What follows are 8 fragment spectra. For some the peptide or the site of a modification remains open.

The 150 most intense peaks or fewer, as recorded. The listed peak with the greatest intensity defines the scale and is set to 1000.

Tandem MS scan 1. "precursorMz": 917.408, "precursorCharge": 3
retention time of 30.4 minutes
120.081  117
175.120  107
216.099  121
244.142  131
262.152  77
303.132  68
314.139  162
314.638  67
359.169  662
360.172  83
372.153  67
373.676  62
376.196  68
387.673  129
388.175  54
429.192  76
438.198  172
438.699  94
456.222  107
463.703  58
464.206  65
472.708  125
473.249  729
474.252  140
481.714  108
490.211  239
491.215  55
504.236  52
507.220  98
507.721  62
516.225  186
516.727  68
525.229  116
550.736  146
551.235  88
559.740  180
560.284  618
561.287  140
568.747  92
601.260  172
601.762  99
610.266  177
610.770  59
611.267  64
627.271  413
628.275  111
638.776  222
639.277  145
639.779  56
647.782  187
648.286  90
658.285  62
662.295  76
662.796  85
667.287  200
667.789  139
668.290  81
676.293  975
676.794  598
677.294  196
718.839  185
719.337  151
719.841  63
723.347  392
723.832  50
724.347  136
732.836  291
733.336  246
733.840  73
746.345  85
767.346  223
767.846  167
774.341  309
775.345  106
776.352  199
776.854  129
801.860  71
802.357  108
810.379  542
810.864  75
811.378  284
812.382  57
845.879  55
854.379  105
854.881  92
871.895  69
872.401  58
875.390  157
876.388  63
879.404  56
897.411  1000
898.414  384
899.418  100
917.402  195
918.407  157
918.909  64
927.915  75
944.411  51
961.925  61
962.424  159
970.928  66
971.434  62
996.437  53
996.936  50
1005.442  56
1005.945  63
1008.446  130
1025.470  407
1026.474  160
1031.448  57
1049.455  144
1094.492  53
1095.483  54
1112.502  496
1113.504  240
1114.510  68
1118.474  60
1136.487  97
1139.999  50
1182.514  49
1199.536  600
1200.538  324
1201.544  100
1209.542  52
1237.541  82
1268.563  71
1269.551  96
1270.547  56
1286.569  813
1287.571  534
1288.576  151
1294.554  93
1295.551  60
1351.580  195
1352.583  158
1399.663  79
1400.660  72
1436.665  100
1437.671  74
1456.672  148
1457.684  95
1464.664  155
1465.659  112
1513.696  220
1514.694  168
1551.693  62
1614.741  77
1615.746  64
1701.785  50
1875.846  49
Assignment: RSN(+0.98)MHFTSSSTGGLSSSQSSYSPSNR 98%
Formula: C110H172N36O45S | Theoretical neutral mass: 2749.1998 Da | Backbone bonds with an ion: 23 of 25
Annotated peaks: 175.120 = y1+, 376.196 = y3+, 473.249 = y4+, 560.284 = y5+, 723.347 = y6+, 810.379 = y7+, 897.411 = y8+, 1025.470 = y9+, 1112.502 = y10+, 1199.536 = y11+, 1286.569 = y12+, 1399.663 = y13+, 1456.672 = y14+, 1513.696 = y15+, 1614.741 = y16+, 1701.785 = y17+, 1875.846 = y19+, 244.142 = b2+, 359.169 = b3+, 490.211 = b4+, 627.271 = b5+, 314.139 = b5++, 774.341 = b6+, 387.673 = b6++, 875.390 = b7+, 438.198 = b7++, 962.424 = b8+, 481.714 = b8++, 1049.455 = b9+, 525.229 = b9++, 1136.487 = b10+, 568.747 = b10++, 1237.541 = b11+, 1294.554 = b12+, 647.782 = b12++, 1351.580 = b13+, 676.293 = b13++, 1464.664 = b14+, 732.836 = b14++, 1551.693 = b15+, 776.352 = b15++, 970.928 = b19++, 456.222 = y4-NH3+, 879.404 = y8-H2O+, 1008.446 = y9-NH3+, 504.236 = y9-H2O++, 1094.492 = y10-H2O+, 1095.483 = y10-NH3+, 1182.514 = y11-NH3+, 1268.563 = y12-H2O+, 1269.551 = y12-NH3+, 429.192 = b7-H2O++, 944.411 = b8-H2O+, 472.708 = b8-H2O++, 1031.448 = b9-H2O+, 516.225 = b9-H2O++, 1118.474 = b10-H2O+, 559.740 = b10-H2O++, 610.266 = b11-H2O++, 638.776 = b12-H2O++, 667.287 = b13-H2O++, 723.832 = b14-H2O++, 767.346 = b15-H2O++, 810.864 = b16-H2O++, 854.379 = b17-H2O++, 961.925 = b19-H2O++, 1005.442 = b20-H2O++, 746.345 = a6+, 1209.542 = a11+, 1436.665 = a14+, 216.099 = int(SQ), 303.132 = int(SSQ), 120.081 = imm. F, 314.638 = b5++ isotope, 360.172 = b3+ isotope, 388.175 = b6++ isotope, 438.699 = b7++ isotope, 474.252 = y4+ isotope, 491.215 = b4+ isotope, 516.727 = b9-H2O++ isotope, 561.287 = y5+ isotope, 610.770 = b11-H2O++ isotope, 611.267 = b11-H2O++ 2nd isotope, 628.275 = b5+ isotope, 639.277 = b12-H2O++ isotope, 639.779 = b12-H2O++ 2nd isotope, 648.286 = b12++ isotope, 667.789 = b13-H2O++ isotope, 668.290 = b13-H2O++ 2nd isotope, 676.794 = b13++ isotope, 677.294 = b13++ 2nd isotope, 724.347 = y6+ isotope, 733.336 = b14++ isotope, 733.840 = b14++ 2nd isotope, 767.846 = b15-H2O++ isotope, 775.345 = b6+ isotope, 776.854 = b15++ isotope, 811.378 = y7+ isotope, 812.382 = y7+ 2nd isotope, 854.881 = b17-H2O++ isotope, 876.388 = b7+ isotope, 898.414 = y8+ isotope, 899.418 = y8+ 2nd isotope, 971.434 = b19++ isotope, 1005.945 = b20-H2O++ isotope, 1026.474 = y9+ isotope, 1113.504 = y10+ isotope, 1114.510 = y10+ 2nd isotope, 1200.538 = y11+ isotope, 1201.544 = y11+ 2nd isotope, 1270.547 = y12-NH3+ isotope, 1287.571 = y12+ isotope, 1288.576 = y12+ 2nd isotope, 1295.551 = b12+ isotope, 1352.583 = b13+ isotope, 1400.660 = y13+ isotope, 1437.671 = a14+ isotope, 1457.684 = y14+ isotope, 1465.659 = b14+ isotope, 1514.694 = y15+ isotope, 1615.746 = y16+ isotope

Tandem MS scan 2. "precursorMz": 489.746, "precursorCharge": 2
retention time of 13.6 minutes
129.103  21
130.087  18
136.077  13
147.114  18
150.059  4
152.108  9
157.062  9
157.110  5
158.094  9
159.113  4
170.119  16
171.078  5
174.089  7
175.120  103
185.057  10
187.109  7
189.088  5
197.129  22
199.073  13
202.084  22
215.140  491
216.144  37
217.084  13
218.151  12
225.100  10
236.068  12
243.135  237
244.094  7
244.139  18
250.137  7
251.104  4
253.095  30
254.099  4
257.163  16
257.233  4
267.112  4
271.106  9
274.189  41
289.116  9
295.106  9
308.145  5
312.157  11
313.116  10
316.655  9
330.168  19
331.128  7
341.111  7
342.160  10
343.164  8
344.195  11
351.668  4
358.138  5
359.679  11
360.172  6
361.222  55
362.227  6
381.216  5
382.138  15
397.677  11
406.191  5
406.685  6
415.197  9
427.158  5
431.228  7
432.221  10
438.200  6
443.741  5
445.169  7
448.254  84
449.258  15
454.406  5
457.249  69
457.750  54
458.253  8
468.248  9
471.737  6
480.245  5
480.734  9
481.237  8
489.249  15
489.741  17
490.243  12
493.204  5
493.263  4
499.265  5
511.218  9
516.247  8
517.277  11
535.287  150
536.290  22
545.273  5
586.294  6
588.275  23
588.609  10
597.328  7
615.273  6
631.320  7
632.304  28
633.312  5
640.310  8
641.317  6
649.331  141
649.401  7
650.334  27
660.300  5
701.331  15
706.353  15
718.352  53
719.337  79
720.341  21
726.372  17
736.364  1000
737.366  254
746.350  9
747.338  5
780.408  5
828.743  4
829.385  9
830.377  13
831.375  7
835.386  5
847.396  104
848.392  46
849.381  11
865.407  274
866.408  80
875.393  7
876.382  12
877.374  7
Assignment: LESNSSSVR 99%
Formula: C38H67N13O17 | Theoretical neutral mass: 977.4778 Da | Backbone bonds with an ion: 8 of 8 | Termini: one end was not made by the enzyme
Annotated peaks: 175.120 = y1+, 274.189 = y2+, 361.222 = y3+, 448.254 = y4+, 535.287 = y5+, 649.331 = y6+, 736.364 = y7+, 865.407 = y8+, 243.135 = b2+, 330.168 = b3+, 157.110 = y1-H2O+, 158.094 = y1-NH3+, 257.163 = y2-NH3+, 344.195 = y3-NH3+, 431.228 = y4-NH3+, 517.277 = y5-H2O+, 631.320 = y6-H2O+, 632.304 = y6-NH3+, 316.655 = y6-NH3++, 718.352 = y7-H2O+, 719.337 = y7-NH3+, 359.679 = y7-H2O++, 360.172 = y7-NH3++, 847.396 = y8-H2O+, 312.157 = b3-H2O+, 215.140 = a2+, 159.113 = int(SV-CO), 174.089 = int(SN-CO), 187.109 = int(SV), 189.088 = int(ES-CO), 199.073 = int(ES-H2O), 202.084 = int(SN), 217.084 = int(ES), 271.106 = int(SNS-H2O), 289.116 = int(SNS), 313.116 = int(ESN-H2O), 331.128 = int(ESN), 216.144 = a2+ isotope, 244.139 = b2+ isotope, 362.227 = y3+ isotope, 449.258 = y4+ isotope, 536.290 = y5+ isotope, 633.312 = y6-NH3+ isotope, 650.334 = y6+ isotope, 720.341 = y7-NH3+ isotope, 737.366 = y7+ isotope, 848.392 = y8-H2O+ isotope, 866.408 = y8+ isotope

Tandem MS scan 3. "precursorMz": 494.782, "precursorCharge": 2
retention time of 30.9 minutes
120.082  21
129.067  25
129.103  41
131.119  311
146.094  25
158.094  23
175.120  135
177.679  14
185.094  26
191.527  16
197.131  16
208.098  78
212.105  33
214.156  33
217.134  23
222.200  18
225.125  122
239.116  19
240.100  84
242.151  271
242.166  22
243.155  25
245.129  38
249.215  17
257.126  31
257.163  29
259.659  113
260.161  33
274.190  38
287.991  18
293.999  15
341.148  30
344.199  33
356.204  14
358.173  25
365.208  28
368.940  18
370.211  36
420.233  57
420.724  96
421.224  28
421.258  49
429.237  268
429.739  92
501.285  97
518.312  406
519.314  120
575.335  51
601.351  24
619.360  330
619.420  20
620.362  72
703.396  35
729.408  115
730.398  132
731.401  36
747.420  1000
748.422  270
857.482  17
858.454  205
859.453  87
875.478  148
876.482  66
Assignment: IQQTPFVR 99%
Formula: C45H73N13O12 | Theoretical neutral mass: 987.5502 Da | Backbone bonds with an ion: 7 of 7 | Termini: one end was not made by the enzyme
Annotated peaks: 175.120 = y1+, 274.190 = y2+, 421.258 = y3+, 518.312 = y4+, 259.659 = y4++, 619.360 = y5+, 747.420 = y6+, 875.478 = y7+, 242.151 = b2+, 370.211 = b3+, 158.094 = y1-NH3+, 257.163 = y2-NH3+, 501.285 = y4-NH3+, 601.351 = y5-H2O+, 729.408 = y6-H2O+, 730.398 = y6-NH3+, 365.208 = y6-H2O++, 858.454 = y7-NH3+, 429.237 = y7-H2O++, 225.125 = b2-NH3+, 214.156 = a2+, 217.134 = int(PF-CO), 245.129 = int(PF), 257.126 = int(QQ), 344.199 = int(PFV), 358.173 = int(QQT), 120.082 = imm. F, 243.155 = b2+ isotope, 260.161 = y4++ isotope, 429.739 = y7-H2O++ isotope, 519.314 = y4+ isotope, 620.362 = y5+ isotope, 731.401 = y6-NH3+ isotope, 748.422 = y6+ isotope, 859.453 = y7-NH3+ isotope, 876.482 = y7+ isotope

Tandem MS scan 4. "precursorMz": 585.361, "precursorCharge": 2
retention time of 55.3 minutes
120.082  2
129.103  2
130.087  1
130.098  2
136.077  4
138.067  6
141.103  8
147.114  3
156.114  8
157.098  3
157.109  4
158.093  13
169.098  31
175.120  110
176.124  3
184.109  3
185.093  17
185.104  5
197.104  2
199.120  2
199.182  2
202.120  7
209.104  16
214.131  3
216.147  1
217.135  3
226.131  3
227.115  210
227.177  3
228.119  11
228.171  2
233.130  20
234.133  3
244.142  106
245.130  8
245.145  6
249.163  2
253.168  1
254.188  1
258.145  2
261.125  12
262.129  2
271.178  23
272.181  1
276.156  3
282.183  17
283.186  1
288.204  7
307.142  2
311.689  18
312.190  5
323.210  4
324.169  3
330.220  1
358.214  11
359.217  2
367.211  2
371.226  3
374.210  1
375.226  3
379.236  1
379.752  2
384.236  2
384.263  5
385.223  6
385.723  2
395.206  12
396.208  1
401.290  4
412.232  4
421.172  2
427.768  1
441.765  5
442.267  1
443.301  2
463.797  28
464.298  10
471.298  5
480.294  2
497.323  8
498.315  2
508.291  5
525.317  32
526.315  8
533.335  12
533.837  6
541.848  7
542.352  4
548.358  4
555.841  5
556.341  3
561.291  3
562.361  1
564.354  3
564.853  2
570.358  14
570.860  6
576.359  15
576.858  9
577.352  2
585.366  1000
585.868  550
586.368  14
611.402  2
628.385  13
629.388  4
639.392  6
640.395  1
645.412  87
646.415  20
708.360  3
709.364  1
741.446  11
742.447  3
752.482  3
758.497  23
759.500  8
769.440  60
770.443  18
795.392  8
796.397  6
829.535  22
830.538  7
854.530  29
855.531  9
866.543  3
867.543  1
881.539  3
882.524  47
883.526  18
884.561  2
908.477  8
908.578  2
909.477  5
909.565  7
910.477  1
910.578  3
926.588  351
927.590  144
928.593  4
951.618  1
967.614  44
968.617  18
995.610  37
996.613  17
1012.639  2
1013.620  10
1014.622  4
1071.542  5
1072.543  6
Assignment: SRPALPFILR 99%
Formula: C55H92N16O12 | Theoretical neutral mass: 1168.7081 Da | Backbone bonds with an ion: 9 of 9 | Termini: one end was not made by the enzyme
Annotated peaks: 175.120 = y1+, 288.204 = y2+, 401.290 = y3+, 548.358 = y4+, 645.412 = y5+, 323.210 = y5++, 758.497 = y6+, 379.752 = y6++, 829.535 = y7+, 926.588 = y8+, 463.797 = y8++, 541.848 = y9++, 244.142 = b2+, 412.232 = b4+, 525.317 = b5+, 311.689 = b6++, 769.440 = b7+, 385.223 = b7++, 882.524 = b8+, 441.765 = b8++, 995.610 = b9+, 157.109 = y1-H2O+, 158.093 = y1-NH3+, 271.178 = y2-NH3+, 384.263 = y3-NH3+, 628.385 = y5-NH3+, 909.565 = y8-NH3+, 533.335 = y9-NH3++, 226.131 = b2-H2O+, 227.115 = b2-NH3+, 324.169 = b3-NH3+, 395.206 = b4-NH3+, 508.291 = b5-NH3+, 216.147 = a2+, 384.236 = a4+, 497.323 = a5+, 741.446 = a7+, 854.530 = a8+, 967.614 = a9+, 576.359 = precursor-H2O++, 585.366 = precursor++, 141.103 = int(PA-CO), 169.098 = int(PA), 199.182 = int(IL-CO), 217.135 = int(PF-CO), 227.177 = int(IL), 245.130 = int(PF), 282.183 = int(PAL), 358.214 = int(LPF), 379.236 = int(PALP), 471.298 = int(LPFI), 639.392 = int(PALPFI), 120.082 = imm. F, 176.124 = y1+ isotope, 228.119 = b2-NH3+ isotope, 245.145 = b2+ isotope, 272.181 = y2-NH3+ isotope, 283.186 = int(PAL) isotope, 312.190 = b6++ isotope, 359.217 = int(LPF) isotope, 385.723 = b7++ isotope, 396.208 = b4-NH3+ isotope, 442.267 = b8++ isotope, 464.298 = y8++ isotope, 533.837 = y9-NH3++ isotope, 542.352 = y9++ isotope, 576.858 = precursor-H2O++ isotope, 585.868 = precursor++ isotope, 586.368 = precursor++ 2nd isotope, 629.388 = y5-NH3+ isotope, 640.395 = int(PALPFI) isotope, 646.415 = y5+ isotope, 742.447 = a7+ isotope, 759.500 = y6+ isotope, 770.443 = b7+ isotope, 830.538 = y7+ isotope, 855.531 = a8+ isotope, 883.526 = b8+ isotope, 927.590 = y8+ isotope, 928.593 = y8+ 2nd isotope, 968.617 = a9+ isotope, 996.613 = b9+ isotope

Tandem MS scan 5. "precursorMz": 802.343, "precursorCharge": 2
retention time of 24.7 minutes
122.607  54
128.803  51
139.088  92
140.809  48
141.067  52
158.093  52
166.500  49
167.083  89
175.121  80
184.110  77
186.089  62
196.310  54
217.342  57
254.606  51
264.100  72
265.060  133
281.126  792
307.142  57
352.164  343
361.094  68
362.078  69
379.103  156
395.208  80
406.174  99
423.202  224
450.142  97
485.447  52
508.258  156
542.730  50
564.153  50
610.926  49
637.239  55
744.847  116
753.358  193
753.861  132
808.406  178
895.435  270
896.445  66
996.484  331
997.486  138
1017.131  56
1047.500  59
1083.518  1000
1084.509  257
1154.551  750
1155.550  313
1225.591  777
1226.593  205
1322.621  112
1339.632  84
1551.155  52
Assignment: S(+79.97)PNAASTSSNVTMTR 95%
Formula: C59H103N20O28PS | Theoretical neutral mass: 1602.6709 Da | Backbone bonds with an ion: 9 of 14
Annotated peaks: 175.121 = y1+, 508.258 = y4+, 808.406 = y7+, 895.435 = y8+, 996.484 = y9+, 1083.518 = y10+, 1154.551 = y11+, 1225.591 = y12+, 1339.632 = y13+, 265.060 = b2+, 379.103 = b3+, 450.142 = b4+, 158.093 = y1-NH3+, 167.083 = b2-H3PO4+, 281.126 = b3-H3PO4+, 361.094 = b3-H2O+, 362.078 = b3-NH3+, 352.164 = b4-H3PO4+, 423.202 = b5-H3PO4+, 753.358 = precursor-H3PO4++, 186.089 = int(NA), 753.861 = precursor-H3PO4++ isotope, 896.445 = y8+ isotope, 997.486 = y9+ isotope, 1155.550 = y11+ isotope, 1226.593 = y12+ isotope

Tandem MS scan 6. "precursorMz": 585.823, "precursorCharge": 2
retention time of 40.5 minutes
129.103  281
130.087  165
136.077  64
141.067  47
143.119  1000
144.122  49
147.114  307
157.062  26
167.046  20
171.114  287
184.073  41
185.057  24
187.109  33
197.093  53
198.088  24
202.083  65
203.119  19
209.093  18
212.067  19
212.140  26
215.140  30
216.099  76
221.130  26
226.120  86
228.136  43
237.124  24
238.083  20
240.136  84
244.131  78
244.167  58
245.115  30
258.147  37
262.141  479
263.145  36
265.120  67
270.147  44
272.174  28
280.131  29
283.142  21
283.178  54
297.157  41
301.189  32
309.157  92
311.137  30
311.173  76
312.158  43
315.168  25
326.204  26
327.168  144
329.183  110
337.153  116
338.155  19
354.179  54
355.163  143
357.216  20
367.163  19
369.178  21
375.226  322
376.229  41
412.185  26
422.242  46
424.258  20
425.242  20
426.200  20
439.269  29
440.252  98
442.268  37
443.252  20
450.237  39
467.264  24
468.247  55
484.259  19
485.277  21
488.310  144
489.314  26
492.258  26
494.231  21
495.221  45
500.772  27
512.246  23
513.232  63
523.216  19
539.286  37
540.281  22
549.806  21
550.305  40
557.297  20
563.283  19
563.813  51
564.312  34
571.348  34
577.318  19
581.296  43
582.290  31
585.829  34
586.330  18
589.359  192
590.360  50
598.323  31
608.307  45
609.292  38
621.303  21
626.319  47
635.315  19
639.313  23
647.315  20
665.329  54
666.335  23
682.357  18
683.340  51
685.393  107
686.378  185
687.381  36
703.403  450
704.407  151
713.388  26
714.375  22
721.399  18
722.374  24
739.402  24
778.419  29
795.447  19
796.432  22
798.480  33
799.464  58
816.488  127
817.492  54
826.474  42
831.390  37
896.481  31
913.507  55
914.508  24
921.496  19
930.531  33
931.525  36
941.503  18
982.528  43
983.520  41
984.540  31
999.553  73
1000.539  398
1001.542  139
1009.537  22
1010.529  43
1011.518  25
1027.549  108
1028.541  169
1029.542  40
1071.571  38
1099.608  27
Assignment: AVSN(-17.03)INTLLDK 75%
Annotated peaks: 147.114 = y1+, 262.141 = y2+, 375.226 = y3+, 488.310 = y4+, 589.359 = y5+, 703.403 = y6+, 816.488 = y7+, 913.507 = y8+, 1000.539 = y9+, 500.772 = y9++, 1099.608 = y10+, 550.305 = y10++, 171.114 = b2+, 258.147 = b3+, 355.163 = b4+, 468.247 = b5+, 582.290 = b6+, 683.340 = b7+, 796.432 = b8+, 129.103 = y1-H2O+, 130.087 = y1-NH3+, 244.131 = y2-H2O+, 245.115 = y2-NH3+, 357.216 = y3-H2O+, 571.348 = y5-H2O+, 685.393 = y6-H2O+, 686.378 = y6-NH3+, 798.480 = y7-H2O+, 799.464 = y7-NH3+, 896.481 = y8-NH3+, 982.528 = y9-H2O+, 492.258 = y9-NH3++, 240.136 = b3-H2O+, 337.153 = b4-H2O+, 450.237 = b5-H2O+, 665.329 = b7-H2O+, 778.419 = b8-H2O+, 143.119 = a2+, 327.168 = a4+, 440.252 = a5+, 577.318 = precursor-NH3++, 585.829 = precursor++, 157.062 = int(SN(-17.03)-CO), 167.046 = int(SN(-17.03)-H2O), 185.057 = int(SN(-17.03)), 187.109 = int(VS), 198.088 = int(NT-H2O), 215.140 = int(TL), 216.099 = int(NT), 228.136 = int(IN), 311.173 = int(INT-H2O), 329.183 = int(INT), 412.185 = int(SN(-17.03)IN), 426.200 = int(N(-17.03)INT), 442.268 = int(INTL), 443.252 = int(TLLD), 144.122 = a2+ isotope, 263.145 = y2+ isotope, 338.155 = b4-H2O+ isotope, 376.229 = y3+ isotope, 489.314 = y4+ isotope, 586.330 = precursor++ isotope, 590.360 = y5+ isotope, 666.335 = b7-H2O+ isotope, 687.381 = y6-NH3+ isotope, 704.407 = y6+ isotope, 817.492 = y7+ isotope, 914.508 = y8+ isotope, 1001.542 = y9+ isotope

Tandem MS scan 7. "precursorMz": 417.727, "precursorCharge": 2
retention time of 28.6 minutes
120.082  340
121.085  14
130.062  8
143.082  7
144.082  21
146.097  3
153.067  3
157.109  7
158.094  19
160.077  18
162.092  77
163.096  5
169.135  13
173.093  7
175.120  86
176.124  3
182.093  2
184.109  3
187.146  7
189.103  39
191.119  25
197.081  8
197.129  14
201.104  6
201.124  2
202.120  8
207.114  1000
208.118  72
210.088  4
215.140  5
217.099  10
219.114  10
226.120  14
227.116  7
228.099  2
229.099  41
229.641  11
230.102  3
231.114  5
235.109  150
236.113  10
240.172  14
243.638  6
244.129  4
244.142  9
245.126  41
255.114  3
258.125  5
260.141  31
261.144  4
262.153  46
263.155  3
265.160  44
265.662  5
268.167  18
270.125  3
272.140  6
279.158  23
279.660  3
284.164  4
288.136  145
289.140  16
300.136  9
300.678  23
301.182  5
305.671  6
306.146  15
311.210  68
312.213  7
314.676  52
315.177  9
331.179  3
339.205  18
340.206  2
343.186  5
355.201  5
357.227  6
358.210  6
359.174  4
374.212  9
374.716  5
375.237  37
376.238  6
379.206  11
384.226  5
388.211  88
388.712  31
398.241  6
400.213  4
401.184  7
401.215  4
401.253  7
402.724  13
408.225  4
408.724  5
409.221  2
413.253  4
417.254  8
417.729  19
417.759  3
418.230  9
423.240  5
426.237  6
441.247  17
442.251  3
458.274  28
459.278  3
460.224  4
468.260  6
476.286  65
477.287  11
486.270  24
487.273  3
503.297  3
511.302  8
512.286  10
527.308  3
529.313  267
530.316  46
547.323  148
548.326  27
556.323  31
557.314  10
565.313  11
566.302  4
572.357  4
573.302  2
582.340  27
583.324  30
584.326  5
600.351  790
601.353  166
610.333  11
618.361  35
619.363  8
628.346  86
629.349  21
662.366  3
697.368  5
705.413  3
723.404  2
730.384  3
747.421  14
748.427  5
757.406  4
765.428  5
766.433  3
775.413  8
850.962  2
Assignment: SFAAT(-18.01)ISR 90%
Formula: C37H59N11O11 | Theoretical neutral mass: 833.4396 Da | Backbone bonds with an ion: 7 of 7
Annotated peaks: 175.120 = y1+, 262.153 = y2+, 375.237 = y3+, 458.274 = y4+, 229.641 = y4++, 529.313 = y5+, 265.160 = y5++, 600.351 = y6+, 300.678 = y6++, 747.421 = y7+, 374.212 = y7++, 235.109 = b2+, 306.146 = b3+, 460.224 = b5+, 573.302 = b6+, 157.109 = y1-H2O+, 158.094 = y1-NH3+, 244.142 = y2-H2O+, 245.126 = y2-NH3+, 357.227 = y3-H2O+, 358.210 = y3-NH3+, 441.247 = y4-NH3+, 511.302 = y5-H2O+, 512.286 = y5-NH3+, 582.340 = y6-H2O+, 583.324 = y6-NH3+, 217.099 = b2-H2O+, 288.136 = b3-H2O+, 359.174 = b4-H2O+, 207.114 = a2+, 408.724 = precursor-H2O++, 417.729 = precursor++, 143.082 = int(AA), 169.135 = int(T(-18.01)I-CO), 191.119 = int(FA-CO), 197.129 = int(T(-18.01)I), 201.124 = int(IS), 219.114 = int(FA), 226.120 = int(AAT(-18.01)), 268.167 = int(AT(-18.01)I), 284.164 = int(T(-18.01)IS), 339.205 = int(AAT(-18.01)I), 355.201 = int(AT(-18.01)IS), 120.082 = imm. F, 121.085 = imm. F isotope, 176.124 = y1+ isotope, 208.118 = a2+ isotope, 236.113 = b2+ isotope, 263.155 = y2+ isotope, 265.662 = y5++ isotope, 289.140 = b3-H2O+ isotope, 301.182 = y6++ isotope, 340.206 = int(AAT(-18.01)I) isotope, 374.716 = y7++ isotope, 376.238 = y3+ isotope, 418.230 = precursor++ isotope, 442.251 = y4-NH3+ isotope, 459.278 = y4+ isotope, 530.316 = y5+ isotope, 584.326 = y6-NH3+ isotope, 601.353 = y6+ isotope, 748.427 = y7+ isotope

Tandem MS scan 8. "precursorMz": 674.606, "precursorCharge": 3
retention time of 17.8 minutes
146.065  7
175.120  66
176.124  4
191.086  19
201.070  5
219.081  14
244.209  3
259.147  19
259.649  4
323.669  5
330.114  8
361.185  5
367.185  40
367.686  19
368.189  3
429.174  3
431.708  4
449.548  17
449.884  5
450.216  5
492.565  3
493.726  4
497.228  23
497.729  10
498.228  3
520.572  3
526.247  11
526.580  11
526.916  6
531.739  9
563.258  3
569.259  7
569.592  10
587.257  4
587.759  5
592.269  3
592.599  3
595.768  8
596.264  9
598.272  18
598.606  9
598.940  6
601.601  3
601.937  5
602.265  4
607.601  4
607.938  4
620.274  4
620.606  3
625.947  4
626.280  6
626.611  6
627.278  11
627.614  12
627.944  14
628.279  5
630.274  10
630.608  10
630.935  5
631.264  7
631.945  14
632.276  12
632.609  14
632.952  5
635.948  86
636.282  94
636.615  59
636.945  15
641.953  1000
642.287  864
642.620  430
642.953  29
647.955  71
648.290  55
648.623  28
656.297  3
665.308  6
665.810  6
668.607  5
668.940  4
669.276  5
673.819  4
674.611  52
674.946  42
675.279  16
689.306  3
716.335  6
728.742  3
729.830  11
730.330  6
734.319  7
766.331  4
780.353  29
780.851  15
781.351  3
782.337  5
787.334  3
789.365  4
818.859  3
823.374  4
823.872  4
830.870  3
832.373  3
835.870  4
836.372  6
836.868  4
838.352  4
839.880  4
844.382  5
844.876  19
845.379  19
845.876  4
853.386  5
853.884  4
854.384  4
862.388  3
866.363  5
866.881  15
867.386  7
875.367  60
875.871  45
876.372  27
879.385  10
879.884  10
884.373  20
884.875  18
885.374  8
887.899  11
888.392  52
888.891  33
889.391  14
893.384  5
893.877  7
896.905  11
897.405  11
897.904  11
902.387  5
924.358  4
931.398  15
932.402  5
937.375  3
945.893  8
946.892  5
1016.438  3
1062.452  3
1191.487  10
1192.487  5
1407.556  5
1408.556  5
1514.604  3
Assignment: MSETERQS(+79.97)MESERADR 60%; alternatively MSET(+79.97)ERQSMESERADR 20%
Annotated peaks under the best match: 175.120 = y1+, 361.185 = y3+, 259.147 = y4++, 323.669 = y5++, 367.185 = y6++, 431.708 = y7++, 497.228 = y8++, 787.334 = y12++, 945.893 = y15++, 630.935 = y15+++, 219.081 = b2+, 734.319 = b6+, 924.358 = b15++, 716.335 = y6-NH3+, 531.739 = y9-H3PO4++, 595.768 = y10-H3PO4++, 853.386 = y14-H3PO4++, 896.905 = y15-H3PO4++, 937.375 = y15-NH3++, 201.070 = b2-H2O+, 330.114 = b3-H2O+, 931.398 = b8-H3PO4+, 1062.452 = b9-H3PO4+, 1191.487 = b10-H3PO4+, 1407.556 = b12-H3PO4+, 782.337 = b13-H3PO4++, 875.367 = b15-H3PO4++, 191.086 = a2+, 641.953 = precursor-H3PO4+++, 668.607 = precursor-H2O+++, 674.611 = precursor+++, 176.124 = y1+ isotope, 259.649 = y4++ isotope, 367.686 = y6++ isotope, 368.189 = y6++ 2nd isotope, 497.729 = y8++ isotope, 498.228 = y8++ 2nd isotope, 631.264 = y15+++ isotope, 642.287 = precursor-H3PO4+++ isotope, 642.620 = precursor-H3PO4+++ 2nd isotope, 642.953 = precursor-H3PO4+++ 3rd isotope, 668.940 = precursor-H2O+++ isotope, 669.276 = precursor-H2O+++ 2nd isotope, 674.946 = precursor+++ isotope, 675.279 = precursor+++ 2nd isotope, 853.884 = y14-H3PO4++ isotope, 854.384 = y14-H3PO4++ 2nd isotope, 875.871 = b15-H3PO4++ isotope, 876.372 = b15-H3PO4++ 2nd isotope, 897.405 = y15-H3PO4++ isotope, 897.904 = y15-H3PO4++ 2nd isotope, 932.402 = b8-H3PO4+ isotope, 1192.487 = b10-H3PO4+ isotope, 1408.556 = b12-H3PO4+ isotope

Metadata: Proteolysis was carried out with trypsin. Spectra were recorded on Orbitrap Exploris 480 using HCD fragmentation.